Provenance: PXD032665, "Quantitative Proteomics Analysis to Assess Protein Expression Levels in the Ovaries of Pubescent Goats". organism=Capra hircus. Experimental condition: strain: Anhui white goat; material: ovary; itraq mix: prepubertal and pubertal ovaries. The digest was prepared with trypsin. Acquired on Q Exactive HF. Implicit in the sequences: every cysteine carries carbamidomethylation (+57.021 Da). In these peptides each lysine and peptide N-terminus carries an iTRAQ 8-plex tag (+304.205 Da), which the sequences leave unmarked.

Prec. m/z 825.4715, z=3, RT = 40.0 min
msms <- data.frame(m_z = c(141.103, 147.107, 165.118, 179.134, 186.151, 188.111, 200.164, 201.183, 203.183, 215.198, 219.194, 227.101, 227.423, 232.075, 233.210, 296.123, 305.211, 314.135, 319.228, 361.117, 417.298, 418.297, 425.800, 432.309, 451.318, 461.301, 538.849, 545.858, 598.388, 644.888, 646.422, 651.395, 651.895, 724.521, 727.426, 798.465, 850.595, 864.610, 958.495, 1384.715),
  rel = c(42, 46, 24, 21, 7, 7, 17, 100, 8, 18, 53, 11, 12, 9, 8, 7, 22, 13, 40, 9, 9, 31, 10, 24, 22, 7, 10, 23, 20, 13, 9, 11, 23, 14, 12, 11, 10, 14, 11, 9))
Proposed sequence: LKPE[Methyl]PDTLCAEFK
Confidence: leaning, 75%
Other candidates: LKPEPD[Methyl]TLCAEFK [doubtful, 15%]
Measured neutral mass: 2473.393 Da
Fragment annotation under the best match: 296.123 -> PDT-H2O internal, 305.211 -> intact tag, 314.135 -> PDT internal, 361.117 -> CAE internal, 418.297 -> b1, 425.800 -> b2 2+, 451.318 -> y1, 545.858 -> b4 2+, 598.388 -> y2, 651.895 -> b6 2+, 727.426 -> y3, 798.465 -> y4, 850.595 -> b2, 958.495 -> y5, 1384.715 -> y9